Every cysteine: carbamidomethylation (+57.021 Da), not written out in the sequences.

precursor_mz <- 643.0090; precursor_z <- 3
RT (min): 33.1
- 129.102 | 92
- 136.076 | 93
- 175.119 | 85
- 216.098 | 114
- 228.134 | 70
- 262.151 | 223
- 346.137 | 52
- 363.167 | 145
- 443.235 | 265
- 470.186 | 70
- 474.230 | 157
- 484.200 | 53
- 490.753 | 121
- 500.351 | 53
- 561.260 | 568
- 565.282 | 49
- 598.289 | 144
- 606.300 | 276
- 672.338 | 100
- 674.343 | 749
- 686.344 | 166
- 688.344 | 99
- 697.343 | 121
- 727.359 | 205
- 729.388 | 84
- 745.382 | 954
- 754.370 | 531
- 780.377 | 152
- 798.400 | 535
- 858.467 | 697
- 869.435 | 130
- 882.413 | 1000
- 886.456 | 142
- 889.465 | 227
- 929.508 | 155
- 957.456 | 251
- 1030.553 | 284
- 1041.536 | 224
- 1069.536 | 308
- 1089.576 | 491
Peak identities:
mz,ion
175.119,y1
262.151,y2
474.230,y4
561.260,y5
674.343,y6
745.382,y7
858.467,y8
929.508,y9
1030.553,y10
727.359,b7
798.400,b8
1069.536,b11
780.377,b8-H2O
490.753,b10-H2O++
470.186,internal-PDGEA
Proposed sequence: TVKPDGEAVTALALSPDSR (0.99)
Calculated monoisotopic mass: 1926.0058 Da; Precursor mass error: -0.3 ppm; Matched intensity: 51%; Measured neutral mass: 1926.005 Da; Residues whose order the peaks leave open: T1-E7, P16-D17

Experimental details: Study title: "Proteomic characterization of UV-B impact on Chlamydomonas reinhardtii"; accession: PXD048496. The sample under study is from Chlamydomonas reinhardtii. The sample: material: cells, membrane-enriched pellet; treatment: control (UV-B blocked); time: 16 h; medium: High Salt Medium. Proteins were subjected to digestion with trypsin. What were the spectra measured on? Q Exactive HF.